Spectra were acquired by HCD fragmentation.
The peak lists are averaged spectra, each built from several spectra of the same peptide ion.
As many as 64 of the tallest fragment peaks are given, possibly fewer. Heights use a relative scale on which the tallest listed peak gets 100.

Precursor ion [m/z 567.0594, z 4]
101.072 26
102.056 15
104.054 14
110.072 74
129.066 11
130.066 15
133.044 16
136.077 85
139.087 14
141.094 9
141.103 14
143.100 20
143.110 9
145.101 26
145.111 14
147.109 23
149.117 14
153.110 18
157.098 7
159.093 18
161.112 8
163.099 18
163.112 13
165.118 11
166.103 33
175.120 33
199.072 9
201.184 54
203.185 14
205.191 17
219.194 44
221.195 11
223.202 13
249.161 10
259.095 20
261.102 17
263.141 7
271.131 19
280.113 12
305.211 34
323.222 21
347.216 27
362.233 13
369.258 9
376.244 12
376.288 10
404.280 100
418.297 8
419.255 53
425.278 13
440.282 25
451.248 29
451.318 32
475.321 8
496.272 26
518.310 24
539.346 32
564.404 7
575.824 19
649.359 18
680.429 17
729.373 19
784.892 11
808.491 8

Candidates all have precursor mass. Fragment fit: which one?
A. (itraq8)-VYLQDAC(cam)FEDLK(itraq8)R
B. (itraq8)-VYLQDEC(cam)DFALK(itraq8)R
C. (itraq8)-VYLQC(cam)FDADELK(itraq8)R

(itraq8)-VYLQC(cam)FDADELK(itraq8)R (C). Match counts for b and y ions: 5 for A, 5 for B and 9 for C.

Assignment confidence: 99%
Identified fragments:
| m/z | ion |
|---|---|
| 404.280 | b1 |
| 136.077 | Y immonium |
| 305.211 | whole tag |
| 175.120 | y1 |
| 539.346 | a2 |
| 101.072 | Q immonium |
| 518.310 | y6^2+ |
| 729.373 | y9^2+ |
| 575.824 | y7^2+ |
| 649.359 | y8^2+ |
| 680.429 | b3 |
| 133.044 | C(cam) immonium |
| 102.056 | E immonium |
| 425.278 | y4^2+ |
| 784.892 | y10-17^2+ |
| 376.288 | a1 |
| 808.491 | b4 |